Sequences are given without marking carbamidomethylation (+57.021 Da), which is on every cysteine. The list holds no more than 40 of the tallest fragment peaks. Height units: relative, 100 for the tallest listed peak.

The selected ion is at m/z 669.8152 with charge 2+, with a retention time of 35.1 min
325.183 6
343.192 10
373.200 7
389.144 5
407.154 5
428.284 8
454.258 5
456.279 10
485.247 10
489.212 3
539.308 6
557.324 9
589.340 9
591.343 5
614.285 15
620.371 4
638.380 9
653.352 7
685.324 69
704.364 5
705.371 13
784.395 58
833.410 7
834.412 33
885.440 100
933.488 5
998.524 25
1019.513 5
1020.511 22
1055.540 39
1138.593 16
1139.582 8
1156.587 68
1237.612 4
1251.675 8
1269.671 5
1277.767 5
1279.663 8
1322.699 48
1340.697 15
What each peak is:
* 389.14 = b4-H2O
* 407.15 = b4
* 589.34 = y5
* 704.36 = y6
* 833.41 = y7
* 1019.51 = y9
ID: DGFSVEDGPLFR
Match confidence: probable, 90%
Alternatives: none
Modified residues: none
Calculated monoisotopic mass: 1337.6252 Da
Error: -7.0 ppm
Cleavages seen: 5 of 11
Order taken from the database: D1-F3, G8-R12

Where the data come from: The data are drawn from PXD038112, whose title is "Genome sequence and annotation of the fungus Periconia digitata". The specimen is from Periconia digitata. Recorded for this sample: strain: Y3 (CNCM I-4278); material: mycelium. Proteins were cut into peptides with trypsin. Which instrument? timsTOF Pro.